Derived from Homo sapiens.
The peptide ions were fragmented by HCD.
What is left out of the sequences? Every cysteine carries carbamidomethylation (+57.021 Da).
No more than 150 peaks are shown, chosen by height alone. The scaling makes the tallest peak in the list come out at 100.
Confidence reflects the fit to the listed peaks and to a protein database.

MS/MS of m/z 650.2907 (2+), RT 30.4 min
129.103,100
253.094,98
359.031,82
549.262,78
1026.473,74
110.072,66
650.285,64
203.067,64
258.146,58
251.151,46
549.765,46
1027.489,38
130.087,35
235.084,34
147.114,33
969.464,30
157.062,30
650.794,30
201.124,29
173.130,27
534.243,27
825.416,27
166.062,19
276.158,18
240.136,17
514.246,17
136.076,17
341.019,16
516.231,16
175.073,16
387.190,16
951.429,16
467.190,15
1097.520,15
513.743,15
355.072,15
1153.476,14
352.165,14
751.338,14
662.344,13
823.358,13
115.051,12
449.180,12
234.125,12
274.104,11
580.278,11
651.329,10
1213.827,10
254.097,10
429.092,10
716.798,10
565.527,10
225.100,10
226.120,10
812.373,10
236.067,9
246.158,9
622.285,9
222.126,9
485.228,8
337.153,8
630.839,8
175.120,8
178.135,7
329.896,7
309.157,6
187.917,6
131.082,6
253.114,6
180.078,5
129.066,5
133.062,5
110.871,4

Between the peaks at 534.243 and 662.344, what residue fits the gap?
The separation is 128.101, consistent with lysine (K) at residue mass 128.095.

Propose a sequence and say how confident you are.
SDAGGSYKEEEK
Estimated probability: 99%

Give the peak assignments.
147.114 y1+ | 276.158 y2+ | 534.243 y4+ | 662.344 y5+ | 825.416 y6+ | 969.464 y8+ | 485.228 y8++ | 1026.473 y9+ | 513.743 y9++ | 1097.520 y10+ | 549.262 y10++ | 203.067 b2+ | 274.104 b3+ | 1153.476 b11+ | 129.103 y1-H2O+ | 130.087 y1-NH3+ | 258.146 y2-H2O+ | 387.190 y3-H2O+ | 516.231 y4-H2O+ | 175.073 a2+ | 136.076 imm Y | 514.246 y9++ iso1 | 549.765 y10++ iso1